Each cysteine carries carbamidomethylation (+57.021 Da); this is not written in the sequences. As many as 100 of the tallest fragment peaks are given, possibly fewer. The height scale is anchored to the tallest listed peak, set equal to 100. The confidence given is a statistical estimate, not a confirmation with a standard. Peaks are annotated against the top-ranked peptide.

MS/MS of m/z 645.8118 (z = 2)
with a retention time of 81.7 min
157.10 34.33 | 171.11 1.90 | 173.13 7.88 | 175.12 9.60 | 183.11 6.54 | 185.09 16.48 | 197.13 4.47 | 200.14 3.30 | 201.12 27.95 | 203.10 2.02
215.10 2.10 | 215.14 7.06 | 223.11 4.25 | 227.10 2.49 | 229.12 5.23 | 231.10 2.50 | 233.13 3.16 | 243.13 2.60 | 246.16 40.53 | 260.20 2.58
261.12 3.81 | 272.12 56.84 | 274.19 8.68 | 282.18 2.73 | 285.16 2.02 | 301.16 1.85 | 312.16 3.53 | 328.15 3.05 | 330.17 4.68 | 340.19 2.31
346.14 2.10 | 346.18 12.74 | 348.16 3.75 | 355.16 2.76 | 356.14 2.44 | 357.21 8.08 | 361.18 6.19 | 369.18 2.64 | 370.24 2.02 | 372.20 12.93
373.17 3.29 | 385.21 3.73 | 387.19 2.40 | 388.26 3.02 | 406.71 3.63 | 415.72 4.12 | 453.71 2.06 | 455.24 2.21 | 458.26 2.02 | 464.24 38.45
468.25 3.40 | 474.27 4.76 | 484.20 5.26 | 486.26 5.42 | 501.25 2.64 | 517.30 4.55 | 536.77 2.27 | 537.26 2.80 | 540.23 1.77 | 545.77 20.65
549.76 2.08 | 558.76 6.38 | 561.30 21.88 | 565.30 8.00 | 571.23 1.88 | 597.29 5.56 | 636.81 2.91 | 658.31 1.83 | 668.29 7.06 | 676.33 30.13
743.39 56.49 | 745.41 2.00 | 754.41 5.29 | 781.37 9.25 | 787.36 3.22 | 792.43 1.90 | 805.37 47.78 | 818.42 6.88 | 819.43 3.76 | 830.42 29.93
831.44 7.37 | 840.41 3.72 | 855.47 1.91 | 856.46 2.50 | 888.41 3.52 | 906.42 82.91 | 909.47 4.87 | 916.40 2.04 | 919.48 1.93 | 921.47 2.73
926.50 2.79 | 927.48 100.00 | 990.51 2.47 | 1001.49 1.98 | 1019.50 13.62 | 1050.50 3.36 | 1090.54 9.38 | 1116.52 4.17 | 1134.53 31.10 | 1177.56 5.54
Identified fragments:
175.12 → y1 +R
246.16 → y2 +A
361.18 → y3 +D
474.27 → y4 +I
561.30 → y5 +S
676.33 → y6 +D
805.37 → y7 +E
906.42 → y8 +T
453.71 → y8++
1019.50 → y9 +L
1134.53 → y10 +D
157.10 → b2 +GV
272.12 → b3 +D
385.21 → b4 +L
486.26 → b5 +T
658.31 → y6-H2O
787.36 → y7-H2O
888.41 → y8-H2O
1001.49 → y9-H2O
501.25 → y9-H2O++
558.76 → y10-H2O++
468.25 → b5-H2O
597.29 → b6-H2O
357.21 → a4
458.26 → a5
636.81 → prec-H2O++
173.13 → internal-SI-CO
183.11 → internal-SI-H2O
197.13 → internal-LT-H2O
201.12 → internal-SI
203.10 → internal-TE-CO
215.10 → internal-VD
215.14 → internal-LT
229.12 → internal-DL
231.10 → internal-TE
312.16 → internal-DLT-H2O
330.17 → internal-DLT
387.19 → internal-SIDA
Assignment: GVDLTEDSIDAR
ID confidence: firm, 99%
Chemical formula: C52H87N15O23 | Monoisotopic mass: 1289.6099 Da | Mass error: -0.7 ppm | Explained intensity: 51% | Backbone bonds with an ion: 10 of 11 | Observed mass: 1289.609 Da | Stretches of unproven order: G1-V2

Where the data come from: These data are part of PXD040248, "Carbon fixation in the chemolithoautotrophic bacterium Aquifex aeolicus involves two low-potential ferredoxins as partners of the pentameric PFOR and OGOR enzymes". The origin of the sample is Aquifex aeolicus. The sample: strain: VF5; material: cells; medium: SME mineral medium with thiosulfate under H2/CO2; time: late exponential phase; extract: total protein extract (5% SDS), S-Trap digestion. Peptides were produced with trypsin as the protease. Note that the data were acquired on Q Exactive with HCD fragmentation.